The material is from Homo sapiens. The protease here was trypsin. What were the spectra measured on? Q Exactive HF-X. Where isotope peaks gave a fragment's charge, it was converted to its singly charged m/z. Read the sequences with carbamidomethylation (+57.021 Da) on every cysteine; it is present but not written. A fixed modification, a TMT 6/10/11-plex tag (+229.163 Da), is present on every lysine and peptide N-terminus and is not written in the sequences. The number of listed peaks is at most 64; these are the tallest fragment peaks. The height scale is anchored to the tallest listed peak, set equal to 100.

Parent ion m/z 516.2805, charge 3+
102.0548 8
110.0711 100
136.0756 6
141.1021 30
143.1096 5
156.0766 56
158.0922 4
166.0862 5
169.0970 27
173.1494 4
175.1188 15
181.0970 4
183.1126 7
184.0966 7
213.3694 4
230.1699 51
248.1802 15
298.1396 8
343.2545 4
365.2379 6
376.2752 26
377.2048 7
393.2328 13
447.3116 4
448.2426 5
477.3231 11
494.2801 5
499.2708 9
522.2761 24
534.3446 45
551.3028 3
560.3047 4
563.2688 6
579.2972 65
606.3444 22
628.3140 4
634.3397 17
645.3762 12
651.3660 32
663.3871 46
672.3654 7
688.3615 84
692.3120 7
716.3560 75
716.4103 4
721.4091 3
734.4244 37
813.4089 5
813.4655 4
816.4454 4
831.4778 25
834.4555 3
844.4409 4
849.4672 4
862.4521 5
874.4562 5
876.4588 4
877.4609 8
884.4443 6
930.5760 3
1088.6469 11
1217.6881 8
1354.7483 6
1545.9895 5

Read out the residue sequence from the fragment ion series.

Taking the precursor at m/z 516.2805 with its charge of 3+, we get a neutral mass of 1545.820 Da.

The y-ion series, read from the C-terminus, with a start of 19.018 (water plus a proton):
y1 376.2752: +357.2574 = K(+229.16)
y2 477.3231: +101.0479 = T
y3 534.3446: +57.0215 = G
y4 663.3871: +129.0425 = E
y5 734.4244: +71.0373 = A
y6 831.4778: +97.0534 = P
Remainder from the last y ion to MH+: 715.35 = unidentified residues

The b ladder begins at 1.007 (a proton) and is read from the N-terminus:
b1 393.2328: +392.2255 = Y with the terminal +229.16
b2 522.2761: +129.0433 = E
b3 579.2972: +57.0211 = G
b4 716.3560: +137.0588 = H
b5 813.4089: +97.0529 = P
b6 884.4443: +71.0354 = A

The match is the peptide YEGHPAEGTK. Its calculated mass is 1545.819 Da.

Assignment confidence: 99%
Interpreted peaks: imm E (102.0548); imm H (110.0711); imm Y (136.0756); int(PA-CO) (141.1021); int(PA) (169.0970); tag ion (230.1699); int(PAE) (298.1396); a1 (365.2379); y1 (376.2752); b1 (393.2328); y2 (477.3231); a2 (494.2801); b2 (522.2761); y3 (534.3446); a3 (551.3028); b3 (579.2972); y4-H2O (645.3762); y4 (663.3871); a4 (688.3615); b4 (716.3560); y5-H2O (716.4103); y5 (734.4244); b5 (813.4089); y6-H2O (813.4655); y6 (831.4778); b6 (884.4443)